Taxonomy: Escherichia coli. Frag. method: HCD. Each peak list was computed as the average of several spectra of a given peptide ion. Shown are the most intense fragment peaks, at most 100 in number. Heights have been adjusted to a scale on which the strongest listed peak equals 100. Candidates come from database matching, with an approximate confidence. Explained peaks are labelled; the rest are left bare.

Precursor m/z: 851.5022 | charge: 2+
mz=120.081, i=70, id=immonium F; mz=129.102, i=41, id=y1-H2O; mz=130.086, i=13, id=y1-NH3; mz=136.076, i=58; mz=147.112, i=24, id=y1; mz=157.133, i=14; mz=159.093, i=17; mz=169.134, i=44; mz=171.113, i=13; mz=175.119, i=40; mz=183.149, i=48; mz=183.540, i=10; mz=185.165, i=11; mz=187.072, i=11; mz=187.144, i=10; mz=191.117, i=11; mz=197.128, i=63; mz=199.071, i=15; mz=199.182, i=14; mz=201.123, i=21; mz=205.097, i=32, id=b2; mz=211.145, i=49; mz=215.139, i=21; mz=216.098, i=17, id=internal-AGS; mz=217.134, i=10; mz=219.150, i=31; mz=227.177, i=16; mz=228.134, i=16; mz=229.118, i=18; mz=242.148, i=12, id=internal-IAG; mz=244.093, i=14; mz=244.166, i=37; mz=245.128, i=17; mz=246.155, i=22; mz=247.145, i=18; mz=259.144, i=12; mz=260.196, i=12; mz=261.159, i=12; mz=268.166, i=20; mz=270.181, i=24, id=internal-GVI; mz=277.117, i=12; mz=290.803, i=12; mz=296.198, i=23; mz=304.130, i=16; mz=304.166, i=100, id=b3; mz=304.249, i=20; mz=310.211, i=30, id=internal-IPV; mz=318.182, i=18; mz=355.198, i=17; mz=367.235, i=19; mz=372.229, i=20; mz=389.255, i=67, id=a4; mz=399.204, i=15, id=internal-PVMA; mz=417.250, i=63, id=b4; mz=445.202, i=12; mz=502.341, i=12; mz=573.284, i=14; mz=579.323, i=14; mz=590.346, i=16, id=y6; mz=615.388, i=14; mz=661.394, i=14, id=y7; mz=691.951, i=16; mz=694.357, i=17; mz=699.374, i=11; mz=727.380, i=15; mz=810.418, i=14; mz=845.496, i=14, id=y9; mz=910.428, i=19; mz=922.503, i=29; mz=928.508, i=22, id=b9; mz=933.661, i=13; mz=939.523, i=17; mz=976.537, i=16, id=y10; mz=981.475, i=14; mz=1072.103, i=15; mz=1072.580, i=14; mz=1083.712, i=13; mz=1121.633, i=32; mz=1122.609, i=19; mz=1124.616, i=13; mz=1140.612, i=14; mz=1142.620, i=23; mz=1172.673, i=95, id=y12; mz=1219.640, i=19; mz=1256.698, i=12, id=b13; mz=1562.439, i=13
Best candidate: FGVIIPVMAIAGSLVSK - 99%
Modified residues: none; Source protein: Potassium-transporting ATPase potassium-binding subunit (kdpA, P03959); Location: 494-510; Taxon: Escherichia coli; Residues the ladder does not order: F1-G2, P6-V7, G12-S13, L14-S16